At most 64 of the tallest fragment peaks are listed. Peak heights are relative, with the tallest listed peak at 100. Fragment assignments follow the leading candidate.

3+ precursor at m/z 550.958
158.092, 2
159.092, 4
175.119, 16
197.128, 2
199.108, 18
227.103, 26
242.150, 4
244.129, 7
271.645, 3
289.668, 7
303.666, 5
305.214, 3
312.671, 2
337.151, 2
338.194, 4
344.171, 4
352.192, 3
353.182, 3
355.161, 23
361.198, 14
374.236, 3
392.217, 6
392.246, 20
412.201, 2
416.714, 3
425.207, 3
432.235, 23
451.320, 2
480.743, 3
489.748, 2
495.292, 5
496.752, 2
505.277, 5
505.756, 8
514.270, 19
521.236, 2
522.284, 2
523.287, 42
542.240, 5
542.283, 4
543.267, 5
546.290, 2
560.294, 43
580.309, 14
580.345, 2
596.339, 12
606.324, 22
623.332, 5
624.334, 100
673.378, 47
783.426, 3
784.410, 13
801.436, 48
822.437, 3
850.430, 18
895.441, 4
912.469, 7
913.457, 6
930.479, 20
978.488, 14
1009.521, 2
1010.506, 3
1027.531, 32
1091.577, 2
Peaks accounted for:
y1 +R	175.119
y2 +W	361.198
y3 +A	432.235
y4 +Q	560.294
y5 +L	673.378
y6 +Q	801.436
y7 +E	930.479
y8 +P	1027.531
y8++	514.270
b1 +[+304.2071]-S	392.246
b2 +M	523.287
b3 +T	624.334
b5 +PE	850.430
b6 +Q	978.488
b7 +L	1091.577
y1-NH3	158.092
y2-NH3	344.171
y4-H2O	542.283
y4-NH3	543.267
y6-NH3	784.410
y7-H2O	912.469
y7-NH3	913.457
y8-H2O	1009.521
y8-NH3	1010.506
y8-NH3++	505.756
b2-H2O	505.277
b3-H2O	606.324
a2	495.292
a3	596.339
a5	822.437
TP internal	199.108
PE internal	227.103
QL internal	242.150
PEQ-H2O internal	337.151
PEQ internal	355.161
Imm-W	159.092
intact tag	305.214
Putative peptide: [+304.2071]-SMTPEQLQAWR
How sure: 0.99
Other possibilities: -
Taxon: Mus musculus; Termini: one end was not made by the enzyme; Residues whose order the peaks leave open: none

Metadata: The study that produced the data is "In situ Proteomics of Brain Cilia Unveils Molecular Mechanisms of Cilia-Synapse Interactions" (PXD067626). The biological source of the sample is Mus musculus. Recorded for this sample: extract: streptavidin-enriched biotinylated proteins; fraction: fraction 8. Proteins were proteolysed with trypsin. Spectra were acquired by HCD fragmentation.